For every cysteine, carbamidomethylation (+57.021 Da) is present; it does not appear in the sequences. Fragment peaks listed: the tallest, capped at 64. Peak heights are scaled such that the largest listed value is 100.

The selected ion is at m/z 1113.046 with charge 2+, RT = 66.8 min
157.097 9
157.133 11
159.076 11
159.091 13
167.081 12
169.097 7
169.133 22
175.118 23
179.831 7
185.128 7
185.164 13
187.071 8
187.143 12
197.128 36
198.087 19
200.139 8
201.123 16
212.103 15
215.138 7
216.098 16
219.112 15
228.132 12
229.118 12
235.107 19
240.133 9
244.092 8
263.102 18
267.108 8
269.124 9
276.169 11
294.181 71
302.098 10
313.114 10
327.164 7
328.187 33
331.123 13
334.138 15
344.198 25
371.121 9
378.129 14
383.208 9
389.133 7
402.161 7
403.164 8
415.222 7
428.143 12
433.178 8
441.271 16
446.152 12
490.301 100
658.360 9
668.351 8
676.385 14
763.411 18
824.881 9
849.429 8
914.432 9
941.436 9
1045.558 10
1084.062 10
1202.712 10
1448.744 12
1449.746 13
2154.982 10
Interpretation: GSADDFAIGGTGGVTGVSWPVFK
Assignment confidence: 90%
Theoretical neutral mass: 2224.0800 Da; Matched intensity: 45%; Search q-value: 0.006; Neutral mass: 2224.077 Da; Order not fixed by the main ion series: G1-A3, F6-I8, G9-V17, P20-V21, F22-K23
Interpreted peaks:
ion	m/z
y4	490.301
y2	294.181
PVF internal	344.198
b3-H2O	198.087
y6	763.411
b3	216.098
DFA internal	334.138
DDF internal	378.129
y5	676.385
y15 isotope	1449.746
Imm-W	159.091
b4	331.123
y15	1448.744
b5-H2O	428.143
IGG internal	228.132
b5	446.152
y2-H2O	276.169
ADD internal	302.098
b4-H2O	313.114
WPV internal	383.208

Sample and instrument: The proteins were cleaved with trypsin. Fragmentation method: HCD.